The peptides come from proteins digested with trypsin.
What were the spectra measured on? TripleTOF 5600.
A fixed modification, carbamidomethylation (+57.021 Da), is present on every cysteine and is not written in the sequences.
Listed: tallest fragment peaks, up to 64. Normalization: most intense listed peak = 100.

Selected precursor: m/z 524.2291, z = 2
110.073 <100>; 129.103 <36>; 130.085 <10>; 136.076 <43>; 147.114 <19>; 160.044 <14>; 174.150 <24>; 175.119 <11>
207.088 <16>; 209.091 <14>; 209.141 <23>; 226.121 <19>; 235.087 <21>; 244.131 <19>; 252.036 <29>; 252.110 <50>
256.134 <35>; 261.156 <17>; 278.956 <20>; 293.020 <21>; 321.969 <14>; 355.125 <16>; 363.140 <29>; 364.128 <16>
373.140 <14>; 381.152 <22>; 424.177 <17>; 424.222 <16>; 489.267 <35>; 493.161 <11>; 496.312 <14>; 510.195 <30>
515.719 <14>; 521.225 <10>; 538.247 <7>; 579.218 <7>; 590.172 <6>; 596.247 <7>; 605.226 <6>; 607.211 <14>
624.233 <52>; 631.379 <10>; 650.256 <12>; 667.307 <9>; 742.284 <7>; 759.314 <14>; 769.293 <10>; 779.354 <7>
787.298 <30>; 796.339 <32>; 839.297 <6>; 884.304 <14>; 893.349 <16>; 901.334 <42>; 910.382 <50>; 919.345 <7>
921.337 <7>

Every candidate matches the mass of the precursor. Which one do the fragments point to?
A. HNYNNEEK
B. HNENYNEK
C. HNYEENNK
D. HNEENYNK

D: HNEENYNK.

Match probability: 0.99
Peaks accounted for: 110.073 imm. H | 129.103 y1-H2O+ | 130.085 y1-NH3+ | 136.076 imm. Y | 147.114 y1+ | 235.087 b2-NH3+ | 244.131 y2-NH3+ | 252.110 b2+ | 261.156 y2+ | 363.140 b3-H2O+ | 364.128 b3-NH3+ | 381.152 b3+ | 424.222 y3+ | 493.161 b4-NH3+ | 510.195 b4+ | 515.719 parent-NH3++ | 521.225 y4-NH3+ | 596.247 a5+ | 607.211 b5-NH3+ | 624.233 b5+ | 667.307 y5+ | 769.293 b6-H2O+ | 787.298 b6+ | 796.339 y6+ | 884.304 b7-NH3+ | 893.349 y7-NH3+ | 901.334 b7+ | 910.382 y7+